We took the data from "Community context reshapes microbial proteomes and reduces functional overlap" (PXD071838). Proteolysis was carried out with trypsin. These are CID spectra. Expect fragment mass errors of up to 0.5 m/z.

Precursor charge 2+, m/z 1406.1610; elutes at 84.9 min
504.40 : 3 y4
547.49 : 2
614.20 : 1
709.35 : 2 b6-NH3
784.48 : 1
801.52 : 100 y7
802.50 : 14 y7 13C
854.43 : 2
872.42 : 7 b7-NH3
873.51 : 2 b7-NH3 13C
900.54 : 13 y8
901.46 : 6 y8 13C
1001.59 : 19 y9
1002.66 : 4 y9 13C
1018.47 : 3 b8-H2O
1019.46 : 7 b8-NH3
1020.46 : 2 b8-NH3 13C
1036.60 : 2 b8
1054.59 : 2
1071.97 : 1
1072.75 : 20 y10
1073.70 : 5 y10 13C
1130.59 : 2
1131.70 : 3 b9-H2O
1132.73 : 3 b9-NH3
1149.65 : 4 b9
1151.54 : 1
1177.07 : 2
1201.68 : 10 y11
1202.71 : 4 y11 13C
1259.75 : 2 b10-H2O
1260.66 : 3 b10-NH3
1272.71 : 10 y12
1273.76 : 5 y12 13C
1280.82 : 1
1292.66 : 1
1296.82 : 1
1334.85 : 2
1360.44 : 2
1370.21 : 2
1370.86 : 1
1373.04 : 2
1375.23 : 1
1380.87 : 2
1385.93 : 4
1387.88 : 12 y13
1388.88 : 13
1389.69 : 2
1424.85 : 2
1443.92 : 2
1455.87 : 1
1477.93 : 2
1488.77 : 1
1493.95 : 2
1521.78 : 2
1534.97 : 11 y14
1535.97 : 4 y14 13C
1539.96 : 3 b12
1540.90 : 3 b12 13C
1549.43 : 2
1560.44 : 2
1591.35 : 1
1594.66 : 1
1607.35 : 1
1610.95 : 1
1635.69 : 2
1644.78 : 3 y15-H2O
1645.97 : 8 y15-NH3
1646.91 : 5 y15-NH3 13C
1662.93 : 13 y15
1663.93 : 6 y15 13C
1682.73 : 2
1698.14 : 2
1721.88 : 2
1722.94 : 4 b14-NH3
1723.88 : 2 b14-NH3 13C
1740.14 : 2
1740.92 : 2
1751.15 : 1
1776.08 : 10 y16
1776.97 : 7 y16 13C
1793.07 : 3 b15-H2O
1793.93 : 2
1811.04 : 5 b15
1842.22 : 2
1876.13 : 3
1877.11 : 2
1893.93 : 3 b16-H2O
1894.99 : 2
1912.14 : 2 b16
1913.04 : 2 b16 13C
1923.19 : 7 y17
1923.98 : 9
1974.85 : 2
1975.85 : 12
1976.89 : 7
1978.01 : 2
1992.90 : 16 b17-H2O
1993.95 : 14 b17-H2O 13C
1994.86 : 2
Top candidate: QTEGFYYFIQFDAEATVPAELESR [99%]
Mods: none
Molecular formula: C129H183N29O42
Calculated monoisotopic mass: 2810.3075 Da
Mass error: -0.0 ppm
Share of listed intensity explained: 76%
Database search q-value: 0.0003
Taxon: Butyrivibrio fibrisolvens
Residues whose order the peaks leave open: Q1-Y7, P18-E20, L21-R24